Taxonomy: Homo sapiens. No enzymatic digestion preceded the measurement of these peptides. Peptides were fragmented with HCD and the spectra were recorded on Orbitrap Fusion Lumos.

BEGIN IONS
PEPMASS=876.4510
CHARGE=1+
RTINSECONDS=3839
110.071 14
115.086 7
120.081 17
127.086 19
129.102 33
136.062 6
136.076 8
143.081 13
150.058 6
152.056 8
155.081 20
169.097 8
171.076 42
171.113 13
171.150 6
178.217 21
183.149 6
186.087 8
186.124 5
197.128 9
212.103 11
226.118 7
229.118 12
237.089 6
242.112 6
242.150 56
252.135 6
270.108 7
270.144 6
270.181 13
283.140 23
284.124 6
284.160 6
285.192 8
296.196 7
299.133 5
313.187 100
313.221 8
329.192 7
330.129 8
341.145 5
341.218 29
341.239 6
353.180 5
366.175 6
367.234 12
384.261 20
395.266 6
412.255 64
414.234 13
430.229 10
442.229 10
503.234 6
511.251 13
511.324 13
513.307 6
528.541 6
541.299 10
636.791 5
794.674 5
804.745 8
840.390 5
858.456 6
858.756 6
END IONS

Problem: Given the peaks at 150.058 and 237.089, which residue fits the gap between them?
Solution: They sit 87.031 apart, and that matches serine (S) (residue mass 87.032).

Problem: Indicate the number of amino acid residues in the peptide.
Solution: The peptide has 9 residues.

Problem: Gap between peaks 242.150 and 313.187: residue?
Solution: Subtraction gives 71.037, which matches the residue mass of alanine (A) (71.037).

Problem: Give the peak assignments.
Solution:
ion	m/z
y1+	150.058
y2+	237.089
b2+	143.081
b3+	242.150
b4+	313.187
b5+	412.255
b6+	511.324
a2+	115.086
a4+	285.192
a5+	384.261
internal VAV	270.181
internal AVAV	341.218

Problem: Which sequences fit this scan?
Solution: AAVAVVESM
Probability correct: 99%
Not ruled out: none close

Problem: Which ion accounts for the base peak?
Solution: What appears at m/z 313.187 is b4+, namely the first 4 residues (AAVA), charge 1+.

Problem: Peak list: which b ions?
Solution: b2, b3, b4, b5 and b6.

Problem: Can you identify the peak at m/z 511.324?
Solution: The peak at m/z 511.324 is the ion b6+, which here means the first 6 residues (AAVAVV), charge 1+.